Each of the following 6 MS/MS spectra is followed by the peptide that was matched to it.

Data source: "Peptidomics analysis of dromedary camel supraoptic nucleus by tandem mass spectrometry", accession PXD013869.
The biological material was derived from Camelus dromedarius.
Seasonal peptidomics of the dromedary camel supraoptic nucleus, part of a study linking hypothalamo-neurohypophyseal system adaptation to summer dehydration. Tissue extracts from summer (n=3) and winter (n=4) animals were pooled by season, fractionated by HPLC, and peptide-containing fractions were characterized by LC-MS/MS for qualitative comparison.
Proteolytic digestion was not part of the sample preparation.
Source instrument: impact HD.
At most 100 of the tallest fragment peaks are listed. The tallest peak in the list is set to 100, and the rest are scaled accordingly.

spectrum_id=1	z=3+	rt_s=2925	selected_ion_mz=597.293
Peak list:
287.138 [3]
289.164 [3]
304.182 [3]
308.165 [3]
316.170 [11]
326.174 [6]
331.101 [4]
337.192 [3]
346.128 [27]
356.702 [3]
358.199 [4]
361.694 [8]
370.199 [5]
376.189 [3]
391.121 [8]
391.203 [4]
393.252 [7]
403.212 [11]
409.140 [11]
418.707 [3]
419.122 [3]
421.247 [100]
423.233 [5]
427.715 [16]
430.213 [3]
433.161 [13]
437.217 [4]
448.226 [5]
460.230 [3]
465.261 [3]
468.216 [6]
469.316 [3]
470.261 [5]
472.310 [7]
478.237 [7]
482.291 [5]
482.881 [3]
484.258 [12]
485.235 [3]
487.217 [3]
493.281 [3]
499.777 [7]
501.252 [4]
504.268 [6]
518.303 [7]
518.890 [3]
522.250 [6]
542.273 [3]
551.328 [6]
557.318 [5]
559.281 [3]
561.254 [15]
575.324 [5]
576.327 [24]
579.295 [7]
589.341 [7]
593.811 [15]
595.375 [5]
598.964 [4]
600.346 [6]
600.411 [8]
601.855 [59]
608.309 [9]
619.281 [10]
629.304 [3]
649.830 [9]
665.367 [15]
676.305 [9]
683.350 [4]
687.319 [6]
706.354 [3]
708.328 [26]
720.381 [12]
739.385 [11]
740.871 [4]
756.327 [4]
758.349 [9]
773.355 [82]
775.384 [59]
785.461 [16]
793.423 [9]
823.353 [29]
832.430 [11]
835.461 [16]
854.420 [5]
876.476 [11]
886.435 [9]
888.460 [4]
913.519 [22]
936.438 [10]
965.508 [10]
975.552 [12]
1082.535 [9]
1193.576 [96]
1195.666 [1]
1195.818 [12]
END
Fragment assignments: 346.128 y3 | 433.161 y4 | 561.254 y5 | 708.328 y6 | 823.353 y7 | 936.438 y8 | 304.182 b2 | 448.226 b4 | 576.327 b5 | 739.385 b6 | 370.199 b6^2+ | 854.420 b7 | 427.715 b7^2+ | 484.258 b8^2+ | 1082.535 b9 | 361.694 b6-NH3^2+ | 418.707 b7-H2O^2+
Best hit: FRSGKYDLDFKSPDD [0.90]

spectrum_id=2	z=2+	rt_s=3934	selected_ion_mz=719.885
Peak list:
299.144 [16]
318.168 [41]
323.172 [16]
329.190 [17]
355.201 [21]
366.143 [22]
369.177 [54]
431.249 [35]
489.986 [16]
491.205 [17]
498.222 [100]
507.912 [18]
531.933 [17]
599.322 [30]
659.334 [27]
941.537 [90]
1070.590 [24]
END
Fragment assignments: 318.168 y3 | 431.249 y4 | 941.537 y9 | 1070.590 y10 | 369.177 b4 | 498.222 b5
Best hit: PAAEEPSRAVLDAL [0.90]

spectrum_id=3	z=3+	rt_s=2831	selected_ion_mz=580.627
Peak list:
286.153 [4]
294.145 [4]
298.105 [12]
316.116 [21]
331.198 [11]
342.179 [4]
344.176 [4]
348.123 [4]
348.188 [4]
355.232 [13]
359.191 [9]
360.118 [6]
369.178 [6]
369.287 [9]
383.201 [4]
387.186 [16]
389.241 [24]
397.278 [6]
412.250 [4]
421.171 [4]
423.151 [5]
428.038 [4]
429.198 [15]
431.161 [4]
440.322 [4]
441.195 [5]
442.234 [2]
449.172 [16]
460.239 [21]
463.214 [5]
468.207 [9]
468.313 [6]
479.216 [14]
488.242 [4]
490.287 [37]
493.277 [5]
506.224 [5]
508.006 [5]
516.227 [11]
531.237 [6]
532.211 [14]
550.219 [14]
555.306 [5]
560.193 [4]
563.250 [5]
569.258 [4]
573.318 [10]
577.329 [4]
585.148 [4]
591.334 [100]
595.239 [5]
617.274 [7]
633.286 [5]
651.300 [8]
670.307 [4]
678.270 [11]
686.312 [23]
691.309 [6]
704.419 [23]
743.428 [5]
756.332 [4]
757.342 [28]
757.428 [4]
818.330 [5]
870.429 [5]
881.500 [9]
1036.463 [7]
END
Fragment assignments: 389.241 y3 | 490.287 y4 | 591.334 y5 | 704.419 y6 | 348.188 b3 | 463.214 b4 | 468.207 b9^2+ | 1036.463 b10 | 573.318 y5-H2O | 617.274 b12-NH3^2+ | 331.198 TTK internal | 359.191 TKE internal | 387.186 DGTI internal | 460.239 TTKE internal | 506.224 FDKD internal
Best hit: SLFDKDGDGTITTKEL [0.90]

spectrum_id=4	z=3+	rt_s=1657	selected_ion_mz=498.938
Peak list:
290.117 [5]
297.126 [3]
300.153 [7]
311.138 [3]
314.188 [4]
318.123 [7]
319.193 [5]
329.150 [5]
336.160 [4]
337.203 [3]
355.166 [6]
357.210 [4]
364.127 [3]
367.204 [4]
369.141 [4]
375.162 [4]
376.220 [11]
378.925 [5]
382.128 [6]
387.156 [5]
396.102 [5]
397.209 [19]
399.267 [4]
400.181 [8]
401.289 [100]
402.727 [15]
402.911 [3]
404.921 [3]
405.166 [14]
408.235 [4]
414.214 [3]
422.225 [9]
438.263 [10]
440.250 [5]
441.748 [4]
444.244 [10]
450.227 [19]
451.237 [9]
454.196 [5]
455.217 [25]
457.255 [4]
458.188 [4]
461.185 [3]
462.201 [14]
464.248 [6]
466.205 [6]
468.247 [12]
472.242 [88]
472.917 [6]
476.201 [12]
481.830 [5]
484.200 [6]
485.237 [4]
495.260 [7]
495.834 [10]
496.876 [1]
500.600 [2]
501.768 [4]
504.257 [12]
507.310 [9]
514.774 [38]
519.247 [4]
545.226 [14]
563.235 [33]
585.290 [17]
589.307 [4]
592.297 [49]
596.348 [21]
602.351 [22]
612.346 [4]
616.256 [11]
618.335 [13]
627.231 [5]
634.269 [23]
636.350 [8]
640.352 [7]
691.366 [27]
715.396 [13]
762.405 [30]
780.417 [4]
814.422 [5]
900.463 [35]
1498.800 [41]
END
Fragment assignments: 376.220 y4 | 592.297 y6 | 691.366 y7 | 762.405 y8 | 397.209 b4 | 468.247 b5 | 596.348 b6 | 367.204 b7^2+ | 402.727 b8^2+ | 715.396 b7-H2O | 440.250 a5 | 408.235 AKHA internal
Best hit: PGELAKHAVSEGTKA [0.99]

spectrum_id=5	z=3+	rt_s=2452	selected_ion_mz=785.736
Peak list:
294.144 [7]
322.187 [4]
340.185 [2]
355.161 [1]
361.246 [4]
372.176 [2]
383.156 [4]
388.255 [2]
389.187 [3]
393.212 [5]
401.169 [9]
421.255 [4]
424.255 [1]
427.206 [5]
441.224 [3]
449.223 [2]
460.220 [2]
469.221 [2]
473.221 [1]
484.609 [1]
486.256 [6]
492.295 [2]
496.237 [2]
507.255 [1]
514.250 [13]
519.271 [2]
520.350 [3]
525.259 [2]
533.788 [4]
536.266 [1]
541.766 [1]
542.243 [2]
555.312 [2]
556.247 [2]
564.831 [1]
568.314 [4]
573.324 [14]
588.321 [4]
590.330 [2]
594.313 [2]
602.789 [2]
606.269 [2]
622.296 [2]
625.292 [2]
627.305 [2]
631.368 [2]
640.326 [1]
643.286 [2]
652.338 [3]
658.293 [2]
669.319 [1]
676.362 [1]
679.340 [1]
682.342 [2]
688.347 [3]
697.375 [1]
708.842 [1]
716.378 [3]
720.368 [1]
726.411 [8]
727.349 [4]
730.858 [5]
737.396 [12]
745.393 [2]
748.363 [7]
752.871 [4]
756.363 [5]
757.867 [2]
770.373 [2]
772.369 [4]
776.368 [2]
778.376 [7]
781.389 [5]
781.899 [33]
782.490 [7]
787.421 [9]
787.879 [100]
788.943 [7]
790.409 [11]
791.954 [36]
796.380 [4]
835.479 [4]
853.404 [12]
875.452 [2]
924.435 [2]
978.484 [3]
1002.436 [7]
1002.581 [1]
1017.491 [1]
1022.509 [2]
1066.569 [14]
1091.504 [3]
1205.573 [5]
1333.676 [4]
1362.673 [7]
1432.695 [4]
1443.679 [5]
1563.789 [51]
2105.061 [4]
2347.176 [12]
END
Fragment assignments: 388.255 y3 | 631.368 y6 | 875.452 y8 | 1022.509 y9 | 1017.491 y18^2+ | 2105.061 y19 | 322.187 b3 | 421.255 b4 | 492.295 b5 | 720.368 b7 | 1333.676 b12 | 688.347 y12-NH3^2+ | 745.393 y13-H2O^2+ | 588.321 b6-H2O | 594.313 b11-NH3^2+
Best hit: IHAVANNQDKLEFEDGSVLKQ [0.90]

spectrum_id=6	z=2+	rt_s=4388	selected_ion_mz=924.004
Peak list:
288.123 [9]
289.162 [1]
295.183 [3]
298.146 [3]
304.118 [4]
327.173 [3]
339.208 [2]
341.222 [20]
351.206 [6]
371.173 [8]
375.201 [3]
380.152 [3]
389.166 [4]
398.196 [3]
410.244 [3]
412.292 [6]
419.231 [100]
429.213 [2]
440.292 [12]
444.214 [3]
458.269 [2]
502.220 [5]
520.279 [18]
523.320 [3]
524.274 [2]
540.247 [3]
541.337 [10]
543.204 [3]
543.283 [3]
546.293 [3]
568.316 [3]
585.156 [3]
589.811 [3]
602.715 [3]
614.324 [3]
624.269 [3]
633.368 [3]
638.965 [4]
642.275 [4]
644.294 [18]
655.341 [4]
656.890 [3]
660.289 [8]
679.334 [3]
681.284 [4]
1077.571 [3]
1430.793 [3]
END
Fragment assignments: 419.231 y4 | 520.279 y5 | 633.368 y6 | 341.222 b3 | 440.292 b4 | 541.337 b5 | 523.320 b5-H2O | 412.292 a4 | 288.123 TEG internal
Best hit: IQVVTTEGRTELTPVGF [0.85] or none of these [0.15]